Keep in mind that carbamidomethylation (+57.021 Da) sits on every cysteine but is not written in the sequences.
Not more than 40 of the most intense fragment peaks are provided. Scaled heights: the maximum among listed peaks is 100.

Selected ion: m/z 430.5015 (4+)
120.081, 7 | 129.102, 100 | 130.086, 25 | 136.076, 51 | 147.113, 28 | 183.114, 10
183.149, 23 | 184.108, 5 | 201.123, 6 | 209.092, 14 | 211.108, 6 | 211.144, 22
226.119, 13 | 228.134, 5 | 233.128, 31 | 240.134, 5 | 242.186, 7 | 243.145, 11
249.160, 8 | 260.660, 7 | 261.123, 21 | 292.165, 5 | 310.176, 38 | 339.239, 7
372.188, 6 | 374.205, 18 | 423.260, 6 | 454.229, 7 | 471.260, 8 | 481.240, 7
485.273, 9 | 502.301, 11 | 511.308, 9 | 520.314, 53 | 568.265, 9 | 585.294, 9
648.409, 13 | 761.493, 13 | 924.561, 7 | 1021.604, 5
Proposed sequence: INKEVNPYLKPIYK 99%
PTMs: none
Formula: C82H131N19O21
Calculated monoisotopic mass: 1717.9767 Da
Precursor mass error: +0.1 ppm
Bonds covered: 10 of 13
Taxon: Treponema denticola
Precursor neutral mass: 1717.977 Da
Peak assignments:
| m/z | ion |
|---|---|
| 129.102 | y1-18 |
| 520.314 | y4 |
| 136.076 | Imm-Y |
| 310.176 | y2 |
| 233.128 | int(PY-28) |
| 147.113 | y1 |
| 130.086 | y1-17 |
| 183.149 | int(PI-28) |
| 211.144 | int(PI) |
| 261.123 | int(PY) |
| 374.205 | int(PYL) |
| 761.493 | y6 |
| 648.409 | y5 |
| 502.301 | y4-18 |
| 243.145 | int(NK) |
| 511.308 | y8(2+) |
| 485.273 | b4 |
| 471.260 | int(NKEV) |
| 242.186 | int(LK) |
| 339.239 | int(LKP) |
| 260.660 | y4(2+) |
| 924.561 | y7 |
| 372.188 | int(NKE) |
| 211.108 | b2-17 |
| 423.260 | y3 |
| 228.134 | b2 |
| 292.165 | y2-18 |
| 1021.604 | y8 |

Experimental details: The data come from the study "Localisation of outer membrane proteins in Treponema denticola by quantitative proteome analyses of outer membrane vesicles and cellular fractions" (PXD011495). Organism of origin: Treponema denticola ATCC 35405. Proteins were subjected to digestion with trypsin. MS instrument: Q Exactive.